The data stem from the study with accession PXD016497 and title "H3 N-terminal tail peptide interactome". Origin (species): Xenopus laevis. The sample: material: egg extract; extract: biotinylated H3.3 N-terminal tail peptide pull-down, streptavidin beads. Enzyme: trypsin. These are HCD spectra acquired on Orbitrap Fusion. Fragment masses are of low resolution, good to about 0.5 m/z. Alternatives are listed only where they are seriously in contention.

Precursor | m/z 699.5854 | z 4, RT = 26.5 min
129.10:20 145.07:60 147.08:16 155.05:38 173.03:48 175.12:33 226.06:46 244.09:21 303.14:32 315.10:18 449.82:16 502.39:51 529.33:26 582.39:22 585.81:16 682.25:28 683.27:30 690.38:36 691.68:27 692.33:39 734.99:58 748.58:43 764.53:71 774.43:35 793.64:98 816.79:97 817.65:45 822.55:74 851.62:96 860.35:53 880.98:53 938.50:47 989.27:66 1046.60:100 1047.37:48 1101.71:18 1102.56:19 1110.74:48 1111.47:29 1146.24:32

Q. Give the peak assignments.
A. 145.07 -> a2, 155.05 -> b2-H2O, 173.03 -> b2, 175.12 -> y1, 226.06 -> b3-H2O, 244.09 -> b3, 303.14 -> y2, 582.39 -> b12^2+, 691.68 -> y12^2+, 748.58 -> y13^2+, 764.53 -> y20^3+, 793.64 -> y21^3+, 816.79 -> y14^2+, 822.55 -> y22^3+, 851.62 -> y23^3+, 880.98 -> y15^2+, 938.50 -> y16^2+, 989.27 -> y17^2+, 1046.60 -> y18^2+, 1101.71 -> y19-H2O^2+, 1110.74 -> y19^2+, 1146.24 -> y20^2+

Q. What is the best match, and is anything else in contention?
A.
  ATASSSAQDTDQHLAEREGPPLTEQR: confident, 99%